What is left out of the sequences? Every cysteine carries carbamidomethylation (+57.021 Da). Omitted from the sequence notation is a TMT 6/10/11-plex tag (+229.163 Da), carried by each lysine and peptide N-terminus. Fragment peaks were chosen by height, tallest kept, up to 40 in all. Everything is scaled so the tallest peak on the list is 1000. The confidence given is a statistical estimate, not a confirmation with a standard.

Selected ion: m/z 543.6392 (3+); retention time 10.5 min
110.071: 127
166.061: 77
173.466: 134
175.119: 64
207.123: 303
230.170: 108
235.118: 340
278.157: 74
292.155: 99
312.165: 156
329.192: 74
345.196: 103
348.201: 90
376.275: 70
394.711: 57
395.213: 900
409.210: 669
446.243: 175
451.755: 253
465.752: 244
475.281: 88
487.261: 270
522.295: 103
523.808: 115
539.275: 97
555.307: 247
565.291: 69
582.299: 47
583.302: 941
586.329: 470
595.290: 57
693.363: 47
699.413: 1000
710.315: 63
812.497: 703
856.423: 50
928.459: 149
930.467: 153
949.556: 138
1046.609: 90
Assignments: 175.119 = y1, 329.192 = y3, 487.261 = y5, 586.329 = y6, 699.413 = y7, 812.497 = y8, 949.556 = y9, 475.281 = y9^2, 1046.609 = y10, 523.808 = y10^2, 345.196 = b1, 446.243 = b2, 583.302 = b3, 292.155 = b3^2, 409.210 = b5^2, 465.752 = b6^2, 522.295 = b7^2, 312.165 = y3-NH3, 565.291 = b3-H2O, 555.307 = a3, 207.123 = internal HP-CO, 235.118 = internal HP, 348.201 = internal PHI, 110.071 = Imm-H, 230.170 = cleaved tag
First choice: DTHPHIIVGTPGR
Confidence: 0.99
Mods: only the fixed ones
Chemical formula: C69[13C]4H118N21[15N]O20
Monoisotopic mass: 1627.8997 Da
Precursor error: -2.4 ppm
Bonds covered: 10 of 12
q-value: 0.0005
Neutral mass: 1627.896 Da
Stretches of unproven order: G9-T10, P11-G12

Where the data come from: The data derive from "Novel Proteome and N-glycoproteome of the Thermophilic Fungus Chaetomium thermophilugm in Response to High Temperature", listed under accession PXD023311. Material from Thermochaetoides thermophila was analysed. The sample: strain: CGMCC 3.17990; material: mycelium; medium: CCM medium; time: 3 days growth; temperature: 30, 50 and 55 °C mixed in one TMT set; fraction: 5. enzyme=trypsin. The peptide ions were fragmented by HCD; the mass spectrometer was Q Exactive Plus.